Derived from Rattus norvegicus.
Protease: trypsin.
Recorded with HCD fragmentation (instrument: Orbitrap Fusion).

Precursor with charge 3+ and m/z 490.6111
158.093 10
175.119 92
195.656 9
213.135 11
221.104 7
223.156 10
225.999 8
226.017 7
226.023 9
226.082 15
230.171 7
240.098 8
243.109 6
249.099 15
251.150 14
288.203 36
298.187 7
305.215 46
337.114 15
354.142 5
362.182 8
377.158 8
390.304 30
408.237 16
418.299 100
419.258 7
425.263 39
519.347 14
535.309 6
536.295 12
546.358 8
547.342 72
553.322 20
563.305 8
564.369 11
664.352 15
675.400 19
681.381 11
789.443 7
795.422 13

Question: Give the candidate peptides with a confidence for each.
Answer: [+304.2071]-LEQNQQHLR
Confidence: confident

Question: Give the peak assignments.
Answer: y1-NH3 at 158.093, y1 at 175.119, y3(2+) at 213.135, HL-CO internal at 223.156, QN internal at 243.109, HL internal at 251.150, y2 at 288.203, whole tag at 305.215, a1 at 390.304, y3-NH3 at 408.237, b1 at 418.299, y3 at 425.263, a2 at 519.347, y4-H2O at 535.309, y4-NH3 at 536.295, b2 at 547.342, y4 at 553.322, y5-NH3 at 664.352, b3 at 675.400, y5 at 681.381, b4 at 789.443, y6 at 795.422

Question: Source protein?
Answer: Lys-63-specific deubiquitinase BRCC36 (Brcc3, B2RYM5), residues 266 to 274.

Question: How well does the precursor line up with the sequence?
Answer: The theoretical m/z is 490.6096, which gives an error of +3.0 ppm.

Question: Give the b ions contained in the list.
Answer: b1, b2, b3 and b4.

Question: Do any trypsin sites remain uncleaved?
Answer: No.